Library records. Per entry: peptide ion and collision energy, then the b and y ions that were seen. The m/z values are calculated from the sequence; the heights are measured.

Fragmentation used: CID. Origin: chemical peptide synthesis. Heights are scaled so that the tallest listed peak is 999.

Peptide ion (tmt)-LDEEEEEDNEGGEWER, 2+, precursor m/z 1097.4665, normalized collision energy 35
picco 343.254 int. 30 <b(1)>
picco 458.281 int. 290 <b(2)>
picco 490.241 int. 110 <y(3)>
picco 587.324 int. 120 <b(3)>
picco 619.283 int. 20 <y(4)>
picco 676.305 int. 40 <y(5)>
picco 716.366 int. 260 <b(4)>
picco 733.326 int. 340 <y(6)>
picco 804.308 int. 10 <y(13)++>
picco 845.409 int. 270 <b(5)>
picco 862.369 int. 70 <y(7)>
picco 868.830 int. 20 <y(14)++>
picco 974.452 int. 250 <b(6)>
picco 976.412 int. 999 <y(8)>
picco 1103.494 int. 230 <b(7)>
picco 1218.521 int. 869 <b(8)>
picco 1220.481 int. 170 <y(10)>
picco 1332.564 int. 130 <b(9)>
picco 1349.524 int. 160 <y(11)>
picco 1461.607 int. 250 <b(10)>
picco 1478.567 int. 130 <y(12)>
picco 1518.628 int. 50 <b(11)>
picco 1575.650 int. 40 <b(12)>
picco 1607.609 int. 110 <y(13)>
picco 1704.692 int. 120 <b(13)>
picco 1736.652 int. 210 <y(14)>
picco 1851.679 int. 80 <y(15)>
picco 1890.771 int. 40 <b(14)>

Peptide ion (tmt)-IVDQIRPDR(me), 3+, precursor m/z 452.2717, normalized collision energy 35
picco 189.135 int. 321 <y(1)>
picco 335.703 int. 38 <y(5)++>
picco 343.254 int. 113 <b(1)>
picco 401.214 int. 358 <y(3)>
picco 442.323 int. 94 <b(2)>
picco 477.800 int. 94 <b(6)++>
picco 506.780 int. 94 <y(8)++>
picco 557.315 int. 999 <y(4)>
picco 583.840 int. 924 <b(8)++>
picco 685.408 int. 151 <b(4)>
picco 798.458 int. 19 <y(6)>

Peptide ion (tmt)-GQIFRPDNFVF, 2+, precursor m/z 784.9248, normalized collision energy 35
picco 287.192 int. 30 <b(1)>
picco 415.250 int. 80 <b(2)>
picco 416.256 int. 40 <b(5)++>
picco 464.782 int. 20 <b(6)++>
picco 521.261 int. 30 <y(8)++>
picco 522.295 int. 999 <b(7)++>
picco 528.334 int. 90 <b(3)>
picco 577.803 int. 10 <y(9)++>
picco 579.317 int. 150 <b(8)++>
picco 641.293 int. 10 <y(5)>
picco 652.851 int. 390 <b(9)++>
picco 675.403 int. 80 <b(4)>
picco 702.385 int. 739 <b(10)++>
picco 738.346 int. 40 <y(6)>
picco 831.504 int. 80 <b(5)>
picco 894.447 int. 40 <y(7)>
picco 1041.515 int. 70 <y(8)>
picco 1043.583 int. 50 <b(7)>
picco 1154.599 int. 50 <y(9)>
picco 1157.626 int. 20 <b(8)>
picco 1282.658 int. 20 <y(10)>
picco 1304.695 int. 30 <b(9)>

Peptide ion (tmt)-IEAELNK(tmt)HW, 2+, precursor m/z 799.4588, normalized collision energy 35
picco 342.156 int. 30 <y(2)>
picco 343.254 int. 70 <b(1)>
picco 472.297 int. 120 <b(2)>
picco 528.295 int. 20 <y(6)++>
picco 543.334 int. 50 <b(3)>
picco 563.814 int. 20 <y(7)++>
picco 628.884 int. 130 <b(7)++>
picco 672.377 int. 130 <b(4)>
picco 697.414 int. 999 <b(8)++>
picco 699.414 int. 70 <y(3)>
picco 785.461 int. 150 <b(5)>
picco 813.457 int. 40 <y(4)>
picco 899.504 int. 50 <b(6)>
picco 926.541 int. 110 <y(5)>
picco 1055.583 int. 50 <y(6)>
picco 1126.621 int. 100 <y(7)>
picco 1255.663 int. 90 <y(8)>
picco 1256.761 int. 100 <b(7)>

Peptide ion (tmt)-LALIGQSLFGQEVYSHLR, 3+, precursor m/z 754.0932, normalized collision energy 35
picco 256.651 int. 20 <y(4)++>
picco 288.203 int. 40 <y(2)>
picco 338.182 int. 20 <y(5)++>
picco 343.254 int. 40 <b(1)>
picco 414.291 int. 60 <b(2)>
picco 425.262 int. 80 <y(3)>
picco 452.238 int. 20 <y(7)++>
picco 512.294 int. 240 <y(4)>
picco 516.267 int. 60 <y(8)++>
picco 527.375 int. 160 <b(3)>
picco 544.778 int. 160 <y(9)++>
picco 618.312 int. 999 <y(10)++>
picco 640.460 int. 480 <b(4)>
picco 675.357 int. 480 <y(5)>
picco 697.481 int. 140 <b(5)>
picco 718.370 int. 559 <y(12)++>
picco 774.426 int. 200 <y(6)>
picco 782.399 int. 60 <y(13)++>
picco 810.910 int. 40 <y(14)++>
picco 825.540 int. 160 <b(6)>
picco 867.452 int. 100 <y(15)++>
picco 903.468 int. 200 <y(7)>
picco 912.572 int. 200 <b(7)>
picco 923.994 int. 599 <y(16)++>
picco 959.513 int. 80 <y(17)++>
picco 987.038 int. 40 <b(16)++>
picco 1025.656 int. 200 <b(8)>
picco 1031.527 int. 80 <y(8)>
picco 1043.580 int. 140 <b(17)++>
picco 1088.548 int. 360 <y(9)>
picco 1172.724 int. 140 <b(9)>
picco 1229.745 int. 40 <b(10)>
picco 1235.617 int. 200 <y(10)>
picco 1348.701 int. 60 <y(11)>
picco 1357.804 int. 20 <b(11)>

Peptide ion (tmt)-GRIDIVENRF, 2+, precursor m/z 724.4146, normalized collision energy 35
picco 287.192 int. 17 <b(1)>
picco 322.187 int. 17 <y(2)>
picco 392.748 int. 17 <b(5)++>
picco 436.230 int. 551 <y(3)>
picco 442.282 int. 34 <b(6)++>
picco 443.293 int. 86 <b(2)>
picco 503.272 int. 17 <y(8)++>
picco 506.803 int. 86 <b(7)++>
picco 556.377 int. 52 <b(3)>
picco 563.825 int. 103 <b(8)++>
picco 565.273 int. 52 <y(4)>
picco 581.322 int. 34 <y(9)++>
picco 641.875 int. 672 <b(9)++>
picco 664.341 int. 69 <y(5)>
picco 671.404 int. 999 <b(4)>
picco 777.425 int. 913 <y(6)>
picco 784.488 int. 69 <b(5)>
picco 883.556 int. 86 <b(6)>
picco 892.452 int. 69 <y(7)>
picco 1005.536 int. 138 <y(8)>
picco 1012.599 int. 758 <b(7)>
picco 1126.642 int. 69 <b(8)>

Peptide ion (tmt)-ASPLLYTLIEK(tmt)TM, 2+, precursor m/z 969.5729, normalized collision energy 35
picco 301.207 int. 110 <b(1)>
picco 388.239 int. 300 <b(2)>
picco 485.292 int. 20 <b(3)>
picco 598.376 int. 360 <b(4)>
picco 608.364 int. 400 <y(3)>
picco 711.460 int. 509 <b(5)>
picco 727.431 int. 20 <y(10)++>
picco 737.406 int. 490 <y(4)>
picco 775.957 int. 20 <y(11)++>
picco 819.473 int. 20 <y(12)++>
picco 844.524 int. 999 <b(11)++>
picco 850.491 int. 430 <y(5)>
picco 874.524 int. 420 <b(6)>
picco 895.047 int. 659 <b(12)++>
picco 963.575 int. 20 <y(6)>
picco 975.571 int. 120 <b(7)>
picco 1064.622 int. 480 <y(7)>
picco 1088.655 int. 240 <b(8)>
picco 1201.739 int. 250 <b(9)>
picco 1227.686 int. 659 <y(8)>
picco 1330.782 int. 250 <b(10)>
picco 1340.770 int. 220 <y(9)>
picco 1453.854 int. 50 <y(10)>
picco 1550.906 int. 549 <y(11)>
picco 1637.939 int. 240 <y(12)>

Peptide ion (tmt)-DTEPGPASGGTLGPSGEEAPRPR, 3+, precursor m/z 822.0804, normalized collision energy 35
picco 263.166 int. 60 <y(4)++>
picco 272.172 int. 100 <y(2)>
picco 298.685 int. 240 <y(5)++>
picco 345.197 int. 340 <b(1)>
picco 363.206 int. 130 <y(6)++>
picco 427.728 int. 20 <y(7)++>
picco 428.273 int. 40 <y(3)>
picco 446.245 int. 140 <b(2)>
picco 456.238 int. 50 <y(8)++>
picco 499.754 int. 60 <y(9)++>
picco 525.326 int. 80 <y(4)>
picco 548.281 int. 200 <y(10)++>
picco 575.287 int. 939 <b(3)>
picco 576.791 int. 370 <y(11)++>
picco 596.363 int. 120 <y(5)>
picco 633.333 int. 150 <y(12)++>
picco 672.340 int. 90 <b(4)>
picco 683.857 int. 140 <y(13)++>
picco 712.368 int. 120 <y(14)++>
picco 725.405 int. 110 <y(6)>
picco 729.362 int. 280 <b(5)>
picco 740.879 int. 140 <y(15)++>
picco 784.395 int. 230 <y(16)++>
picco 826.414 int. 20 <b(6)>
picco 868.440 int. 180 <y(18)++>
picco 896.950 int. 30 <y(19)++>
picco 897.452 int. 280 <b(7)>
picco 911.469 int. 60 <y(8)>
picco 945.477 int. 999 <y(20)++>
picco 984.484 int. 130 <b(8)>
picco 998.501 int. 40 <y(9)>
picco 1009.998 int. 60 <y(21)++>
picco 1041.505 int. 60 <b(9)>
picco 1060.522 int. 849 <y(22)++>
picco 1095.554 int. 170 <y(10)>
picco 1097.035 int. 60 <b(21)++>
picco 1098.526 int. 110 <b(10)>
picco 1145.561 int. 290 <b(22)++>
picco 1152.576 int. 350 <y(11)>
picco 1199.574 int. 110 <b(11)>
picco 1265.660 int. 30 <y(12)>
picco 1312.658 int. 110 <b(12)>
picco 1366.707 int. 20 <y(13)>
picco 1369.680 int. 120 <b(13)>
picco 1423.729 int. 10 <y(14)>
picco 1466.732 int. 10 <b(14)>
picco 1480.750 int. 20 <y(15)>
picco 1553.765 int. 10 <b(15)>
picco 1735.872 int. 10 <y(18)>
picco 1739.828 int. 50 <b(17)>
picco 1868.871 int. 100 <b(18)>
picco 1939.908 int. 20 <b(19)>

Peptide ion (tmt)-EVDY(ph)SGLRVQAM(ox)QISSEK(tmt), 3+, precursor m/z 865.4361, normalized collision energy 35
picco 359.213 int. 100 <b(1)>
picco 376.276 int. 210 <y(1)>
picco 458.281 int. 80 <b(2)>
picco 460.766 int. 10 <y(6)++>
picco 505.318 int. 50 <y(2)>
picco 569.802 int. 10 <y(8)++>
picco 573.308 int. 440 <b(3)>
picco 592.350 int. 110 <y(3)>
picco 615.292 int. 350 <b(8)++>
picco 633.832 int. 20 <y(9)++>
picco 664.826 int. 150 <b(9)++>
picco 679.382 int. 340 <y(4)>
picco 683.366 int. 30 <y(10)++>
picco 728.855 int. 120 <b(10)++>
picco 761.416 int. 150 <y(11)++>
picco 764.374 int. 200 <b(11)++>
picco 792.466 int. 120 <y(5)>
picco 816.338 int. 240 <b(4)>
picco 817.958 int. 999 <y(12)++>
picco 837.892 int. 170 <b(12)++>
picco 846.469 int. 320 <y(13)++>
picco 889.985 int. 20 <y(14)++>
picco 901.921 int. 70 <b(13)++>
picco 903.370 int. 80 <b(5)>
picco 920.525 int. 80 <y(6)>
picco 958.463 int. 230 <b(14)++>
picco 960.391 int. 100 <b(6)>
picco 1001.979 int. 20 <b(15)++>
picco 1011.500 int. 370 <y(15)++>
picco 1045.495 int. 30 <b(16)++>
picco 1067.560 int. 30 <y(7)>
picco 1069.014 int. 70 <y(16)++>
picco 1073.475 int. 80 <b(7)>
picco 1110.016 int. 60 <b(17)++>
picco 1118.548 int. 150 <y(17)++>
picco 1138.598 int. 120 <y(8)>
picco 1229.577 int. 10 <b(8)>
picco 1266.656 int. 30 <y(9)>
picco 1328.645 int. 20 <b(9)>
picco 1365.724 int. 50 <y(10)>